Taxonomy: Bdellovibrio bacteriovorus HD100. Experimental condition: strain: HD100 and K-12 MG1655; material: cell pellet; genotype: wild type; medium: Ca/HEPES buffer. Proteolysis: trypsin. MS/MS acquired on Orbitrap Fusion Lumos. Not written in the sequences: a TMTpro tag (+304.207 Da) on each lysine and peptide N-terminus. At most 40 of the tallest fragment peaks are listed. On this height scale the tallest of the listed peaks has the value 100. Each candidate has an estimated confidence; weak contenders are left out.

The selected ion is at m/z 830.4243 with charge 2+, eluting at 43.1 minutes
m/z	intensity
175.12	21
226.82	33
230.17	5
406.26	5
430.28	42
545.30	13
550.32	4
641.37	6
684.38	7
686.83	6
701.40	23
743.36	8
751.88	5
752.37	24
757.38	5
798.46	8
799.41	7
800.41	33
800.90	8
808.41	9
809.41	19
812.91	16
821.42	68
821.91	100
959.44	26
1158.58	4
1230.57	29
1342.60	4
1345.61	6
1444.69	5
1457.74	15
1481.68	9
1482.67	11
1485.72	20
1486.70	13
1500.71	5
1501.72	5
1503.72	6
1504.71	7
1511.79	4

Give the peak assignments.
y1 +R	175.12
y4 +AAL	430.28
y5 +D	545.30
y6 +R	701.40
b1 +T	406.26
b4 +YGM	757.38
b6 +SD	959.44
b8 +RD	1230.57
b10²⁺ +AA	686.83
b11 +L	1485.72
b11²⁺	743.36
y6-NH3	684.38
y7-NH3	799.41
a11	1457.74
precursor-H2O²⁺	821.42
precursor-NH3²⁺	821.91

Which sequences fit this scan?
TYGMSDRDAALR
Conf.: almost certain

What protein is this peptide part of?
enoyl-CoA hydratase (Bd1836, Q6MM12), residues 263 to 274.

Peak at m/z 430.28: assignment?
It is y4 at m/z 430.28: the last 4 residues (AALR), charge 1+.

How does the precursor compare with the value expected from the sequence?
m/z calculated: 830.4258. Resulting error: -1.8 ppm.